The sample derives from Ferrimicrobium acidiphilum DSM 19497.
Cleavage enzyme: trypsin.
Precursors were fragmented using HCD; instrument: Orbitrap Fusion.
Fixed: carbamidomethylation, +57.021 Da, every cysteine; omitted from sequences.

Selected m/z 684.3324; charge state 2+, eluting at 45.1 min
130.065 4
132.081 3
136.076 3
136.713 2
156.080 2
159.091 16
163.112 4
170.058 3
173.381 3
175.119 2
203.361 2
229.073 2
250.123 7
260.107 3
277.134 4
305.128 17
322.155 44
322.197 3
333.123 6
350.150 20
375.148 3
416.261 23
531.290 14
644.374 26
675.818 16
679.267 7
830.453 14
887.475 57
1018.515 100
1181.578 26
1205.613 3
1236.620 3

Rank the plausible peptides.
WYMGWLDGALR
Certainty: 99%

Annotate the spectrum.
175.119 y1
416.261 y4
531.290 y5
644.374 y6
830.453 y7
887.475 y8
1018.515 y9
1181.578 y10
350.150 b2
322.155 a2
675.818 p-NH3++
375.148 internal-MGW
136.076 imm. Y
159.091 imm. W

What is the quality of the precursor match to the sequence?
Theory gives m/z 684.3319; the error is then +0.7 ppm.